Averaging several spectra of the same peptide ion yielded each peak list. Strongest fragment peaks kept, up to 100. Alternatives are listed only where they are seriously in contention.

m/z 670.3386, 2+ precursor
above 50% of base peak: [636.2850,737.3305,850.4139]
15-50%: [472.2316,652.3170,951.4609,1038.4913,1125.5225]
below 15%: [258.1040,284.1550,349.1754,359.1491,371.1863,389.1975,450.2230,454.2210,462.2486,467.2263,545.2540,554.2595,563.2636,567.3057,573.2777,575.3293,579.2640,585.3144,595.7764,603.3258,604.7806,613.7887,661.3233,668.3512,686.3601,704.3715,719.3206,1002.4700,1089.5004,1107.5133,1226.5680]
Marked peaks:
737.3305	y7
636.2850	y6
850.4139	y8
1125.5225	y11
951.4609	y9
1038.4913	y10
472.2316	b5-18
661.3233	p-18^2+
585.3144	b6-18
450.2230	y4
579.2640	y5
284.1550	b3-18
371.1863	b4-18
1226.5680	y12
603.3258	b6
686.3601	b7-18
613.7887	y12^2+
704.3715	b7
554.2595	y11-18^2+
467.2263	y9-18^2+
389.1975	b4
719.3206	y7-18
575.3293	a6
604.7806	y12-18^2+
1107.5133	y11-18
349.1754	y3
563.2636	y11^2+
Rank 1: LTSSTLTGETSSR
Confidence: near certain
PTMs: none; Calculated monoisotopic mass: 1338.6627 Da; Share of listed intensity explained: 86%; Residues whose order the peaks leave open: S11-R13

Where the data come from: The sample was prepared from Zea mays. The technique used to fragment the peptides was CID.